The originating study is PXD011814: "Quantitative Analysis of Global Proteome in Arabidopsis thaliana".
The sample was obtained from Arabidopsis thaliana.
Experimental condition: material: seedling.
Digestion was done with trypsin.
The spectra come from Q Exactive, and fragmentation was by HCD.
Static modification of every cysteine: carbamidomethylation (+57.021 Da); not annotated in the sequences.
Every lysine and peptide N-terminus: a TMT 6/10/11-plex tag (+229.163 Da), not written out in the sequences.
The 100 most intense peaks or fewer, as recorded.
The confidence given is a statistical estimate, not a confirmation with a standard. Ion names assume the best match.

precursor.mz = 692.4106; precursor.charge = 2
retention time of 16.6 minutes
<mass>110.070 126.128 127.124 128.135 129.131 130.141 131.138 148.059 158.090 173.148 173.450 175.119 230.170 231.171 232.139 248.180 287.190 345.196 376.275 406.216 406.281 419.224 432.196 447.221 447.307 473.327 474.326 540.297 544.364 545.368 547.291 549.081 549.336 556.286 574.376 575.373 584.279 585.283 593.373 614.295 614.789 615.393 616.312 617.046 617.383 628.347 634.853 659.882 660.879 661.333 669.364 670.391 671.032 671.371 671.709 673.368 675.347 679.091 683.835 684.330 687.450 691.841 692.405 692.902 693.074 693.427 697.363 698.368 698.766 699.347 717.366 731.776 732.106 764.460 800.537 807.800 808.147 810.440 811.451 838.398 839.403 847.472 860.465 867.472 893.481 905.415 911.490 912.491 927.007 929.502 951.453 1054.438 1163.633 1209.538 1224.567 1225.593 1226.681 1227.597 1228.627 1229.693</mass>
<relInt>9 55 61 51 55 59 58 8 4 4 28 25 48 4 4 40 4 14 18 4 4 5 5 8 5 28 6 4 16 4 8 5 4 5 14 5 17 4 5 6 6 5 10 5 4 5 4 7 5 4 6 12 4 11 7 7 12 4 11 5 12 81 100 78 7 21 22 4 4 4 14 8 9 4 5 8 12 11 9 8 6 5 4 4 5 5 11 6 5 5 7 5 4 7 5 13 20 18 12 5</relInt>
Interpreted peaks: 376.275 (y(1)) | 473.327 (y(2)) | 574.376 (y(3)) | 687.450 (y(4)) | 800.537 (y(5)) | 287.190 (b(1)) | 447.221 (b(2)) | 584.279 (b(3)) | 697.363 (b(4)) | 810.440 (b(5)) | 911.490 (b(6)) | 893.481 (b(6)-H2O) | 419.224 (a(2)) | 556.286 (a(3)) | 669.364 (a(4)) | 110.070 (H immonium) | 230.170 (cleaved tag) | 126.128 (tag reporter) | 127.124 (tag reporter) | 128.135 (tag reporter) | 129.131 (tag reporter) | 130.141 (tag reporter) | 131.138 (tag reporter) | 231.171 (cleaved tag M+1) | 585.283 (b(3) M+1) | 698.368 (b(4) M+1) | 912.491 (b(6) M+1)
Peptide: GCHLITPK, 0.99
Mods: only the fixed ones | Chemical formula: C56[13C]8H108N14[15N]2O15S | Mass error: -3.1 ppm | Matched intensity: 41% | Backbone bonds with an ion: 7 of 7 | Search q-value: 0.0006 | Measured neutral mass: 1382.807 Da